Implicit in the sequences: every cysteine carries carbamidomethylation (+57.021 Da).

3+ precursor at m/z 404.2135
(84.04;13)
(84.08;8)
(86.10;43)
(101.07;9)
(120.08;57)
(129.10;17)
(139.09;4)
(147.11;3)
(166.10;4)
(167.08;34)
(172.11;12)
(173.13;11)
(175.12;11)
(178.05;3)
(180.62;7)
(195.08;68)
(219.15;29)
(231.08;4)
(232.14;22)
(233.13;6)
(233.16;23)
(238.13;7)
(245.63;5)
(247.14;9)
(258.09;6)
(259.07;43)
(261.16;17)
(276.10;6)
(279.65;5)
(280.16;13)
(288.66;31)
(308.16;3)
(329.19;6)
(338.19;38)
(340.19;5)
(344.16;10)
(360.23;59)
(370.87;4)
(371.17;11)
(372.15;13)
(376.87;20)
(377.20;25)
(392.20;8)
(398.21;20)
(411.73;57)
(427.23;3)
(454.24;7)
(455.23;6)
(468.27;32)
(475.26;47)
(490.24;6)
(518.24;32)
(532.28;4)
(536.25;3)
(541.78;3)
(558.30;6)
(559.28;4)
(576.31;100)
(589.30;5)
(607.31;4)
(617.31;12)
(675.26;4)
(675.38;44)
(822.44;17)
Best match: QM(ox)IFVTDKGR (almost certain, 99%)
PTMs: oxidation on M2; Calculated mass: 1209.6176 Da; Mass error: +0.9 ppm; Cleavages seen: 9 of 9; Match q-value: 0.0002; Neutral mass: 1209.619 Da
Interpreted peaks: 175.12 y1, 232.14 y2, 360.23 y3, 180.62 y3^2, 475.26 y4, 238.13 y4^2, 576.31 y5, 288.66 y5^2, 675.38 y6, 338.19 y6^2, 822.44 y7, 411.73 y7^2, 468.27 y8^2, 541.78 y9^2, 276.10 b2, 536.25 b4, 490.24 b8^2, 172.11 y3-17^2, 558.30 y5-18, 559.28 y5-17, 279.65 y5-18^2, 329.19 y6-18^2, 258.09 b2-18, 259.07 b2-17, 372.15 b3-17, 518.24 b4-18, 617.31 b5-18, 101.07 a1, 398.21 p-18^3, 219.15 internal FV-28, 233.16 internal IF-28, 247.14 internal FV, 261.16 internal IF, 84.04 imm(Q-17), 84.08 imm(K-17), 86.10 imm(L/I), 120.08 imm(F)

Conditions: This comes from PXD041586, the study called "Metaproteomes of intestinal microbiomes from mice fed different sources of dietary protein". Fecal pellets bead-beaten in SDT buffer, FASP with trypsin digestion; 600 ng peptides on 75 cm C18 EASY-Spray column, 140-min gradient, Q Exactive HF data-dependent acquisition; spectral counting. Sample conditions: strain: C57BL/6J; material: feces; treatment: 20% casein protein diet. The sample was digested using trypsin. Fragmentation was carried out by HCD, with Q Exactive HF as the instrument.